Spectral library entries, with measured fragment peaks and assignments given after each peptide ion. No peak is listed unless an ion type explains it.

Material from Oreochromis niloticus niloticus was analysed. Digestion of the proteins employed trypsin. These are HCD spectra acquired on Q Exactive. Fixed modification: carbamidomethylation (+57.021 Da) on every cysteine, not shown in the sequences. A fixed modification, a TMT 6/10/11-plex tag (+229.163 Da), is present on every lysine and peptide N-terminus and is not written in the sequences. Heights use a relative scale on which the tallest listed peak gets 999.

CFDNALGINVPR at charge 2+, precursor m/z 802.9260
-----
112.088   105 [imm R-NH3]
120.081   138 [imm F]
133.043   85 [imm C(cam)]
143.118   35 [LG-CO internal]
158.093   89 [y1-NH3]
171.113   42 [LG internal]
175.119   324 [y1]
200.139   37 [IN-CO internal]
214.119   42 [NV internal]
228.135   107 [IN internal]
230.077   43 [DN internal]
230.171   999 [intact tag]
255.146   346 [y2-NH3]
272.172   314 [y2]
285.156   79 [GIN internal]
362.207   123 [a1]
371.241   82 [y3]
390.201   262 [b1]
537.271   46 [b2]
652.297   351 [b3]
655.392   94 [y6]
766.339   159 [b4]
768.471   83 [y7]
794.414   86 [parent-NH3++]
837.375   218 [b5]
839.515   36 [y8]
950.461   128 [b6]
953.554   325 [y9]
1007.484   283 [b7]
1068.581   62 [y10]
1215.645   148 [y11]
1234.603   90 [b9]
-----
Est. probability: 0.99